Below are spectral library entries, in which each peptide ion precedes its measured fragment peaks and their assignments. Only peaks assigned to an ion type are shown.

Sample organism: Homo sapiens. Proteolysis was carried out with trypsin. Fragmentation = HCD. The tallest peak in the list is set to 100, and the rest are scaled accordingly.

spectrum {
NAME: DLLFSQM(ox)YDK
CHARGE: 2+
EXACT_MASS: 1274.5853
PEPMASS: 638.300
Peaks
120.081,33 Imm-F
129.103,18 y1-18
130.087,9 y1-17
136.076,23 Imm-Y
147.113,15 y1
201.124,100 a2
216.098,3 int. SQ
229.119,85 b2
233.165,12 int. LF-28
261.159,4 int. LF
262.139,5 y2
342.203,21 b3
363.133,3 int. SQM(ox)
425.205,5 y3
572.243,5 y4
700.296,3 y5
723.334,21 y6-64
787.329,36 y6
870.400,27 y7-64
934.395,39 y7
1047.487,14 y8
}
Match confidence: 99%

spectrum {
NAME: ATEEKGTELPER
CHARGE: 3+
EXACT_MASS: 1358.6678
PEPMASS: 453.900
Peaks
145.099,25 a2
173.093,20 b2
175.120,20 y1
201.112,24 y3^2
203.104,8 int. TE-28
231.099,11 int. TE
304.165,4 y2
384.192,5 y3-17
401.217,100 y3
465.258,17 y8^2
514.304,29 y4
520.775,12 y9-18^2
529.784,15 y9^2
585.299,33 y10-18^2
594.301,19 y10^2
635.824,9 y11-18^2
643.345,13 y5
644.826,23 y11^2
744.390,9 y6
783.401,4 y7-18
801.415,52 y7
828.383,4 b8-18
846.386,15 b8
929.512,8 y8
}
Match confidence: 99%

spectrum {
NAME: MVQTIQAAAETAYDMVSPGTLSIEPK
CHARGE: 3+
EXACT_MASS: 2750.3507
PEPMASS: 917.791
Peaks
101.071,14 Imm-Q
104.053,20 Imm-M
129.103,16 y1-18
136.076,38 Imm-Y
203.122,31 a2
231.117,17 b2
244.166,53 y2
279.098,13 int. YD
350.135,11 int. AYD
355.200,26 y3-18
359.175,33 b3
442.212,33 b4-18
451.184,13 int. TAYD
456.244,14 int. PGTLS
460.223,23 b4
471.274,19 y9^2
555.299,31 b5-18
573.321,33 y5
772.405,17 b7
843.439,20 b8
844.470,22 y8
914.472,12 b9
941.531,97 y9
1028.563,100 y10
1127.630,30 y11
1373.696,13 y13
}
Match confidence: 99%